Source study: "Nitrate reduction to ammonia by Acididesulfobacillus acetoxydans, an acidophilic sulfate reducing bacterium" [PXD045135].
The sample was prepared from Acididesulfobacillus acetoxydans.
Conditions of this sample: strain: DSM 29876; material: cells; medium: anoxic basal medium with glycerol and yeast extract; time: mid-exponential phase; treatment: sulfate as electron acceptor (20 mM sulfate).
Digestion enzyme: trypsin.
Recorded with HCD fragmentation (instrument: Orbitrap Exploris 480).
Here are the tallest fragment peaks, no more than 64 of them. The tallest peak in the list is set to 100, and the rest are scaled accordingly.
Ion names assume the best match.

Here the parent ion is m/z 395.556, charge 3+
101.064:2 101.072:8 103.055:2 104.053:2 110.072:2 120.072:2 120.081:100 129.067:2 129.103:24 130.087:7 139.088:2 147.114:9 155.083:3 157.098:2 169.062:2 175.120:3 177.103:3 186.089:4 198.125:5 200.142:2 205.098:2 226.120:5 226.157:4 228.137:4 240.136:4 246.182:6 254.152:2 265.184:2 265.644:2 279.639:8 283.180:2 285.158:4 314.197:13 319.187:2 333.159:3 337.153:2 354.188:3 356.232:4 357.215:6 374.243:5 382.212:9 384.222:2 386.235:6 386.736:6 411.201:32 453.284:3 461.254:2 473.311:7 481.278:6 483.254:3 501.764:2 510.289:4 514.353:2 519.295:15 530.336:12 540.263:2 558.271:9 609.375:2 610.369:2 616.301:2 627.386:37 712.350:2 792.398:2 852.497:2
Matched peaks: 101.072 [imm. Q], 120.081 [imm. F], 129.103 [y1-H2O], 130.087 [y1-NH3], 147.114 [y1], 155.083 [int(PG)], 157.098 [int(GV)], 177.103 [a2], 186.089 [int(GQ)], 198.125 [int(KN[Ammonia-loss]-CO)], 200.142 [int(VQ-CO)], 205.098 [b2], 226.120 [int(KN[Ammonia-loss])], 228.137 [int(VQ)], 246.182 [y2], 254.152 [int(PGV)], 279.639 [b5 2+], 285.158 [int(GVQ)], 314.197 [y6 2+], 333.159 [b3], 354.188 [y7-NH3 2+], 356.232 [y3-H2O], 357.215 [y3-NH3], 374.243 [y3], 382.212 [int(PGVQ)], 411.201 [int(GQKN[Ammonia-loss])], 461.254 [b4], 473.311 [y4], 481.278 [int(PGVQV)], 519.295 [y10 2+], 530.336 [y5], 540.263 [b5-H2O], 558.271 [b5], 627.386 [y6], 712.350 [b7], 852.497 [y8]
Leading candidate: FGQKN[Ammonia-loss]PGVQVK
Confidence in the match: 90%
Alternative assignments: -
Formula: C54H85N15O15
Calculated mass: 1183.6350 Da
Bonds covered: 10 of 10
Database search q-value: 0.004
Precursor neutral mass: 1183.646 Da
Stretches of unproven order: none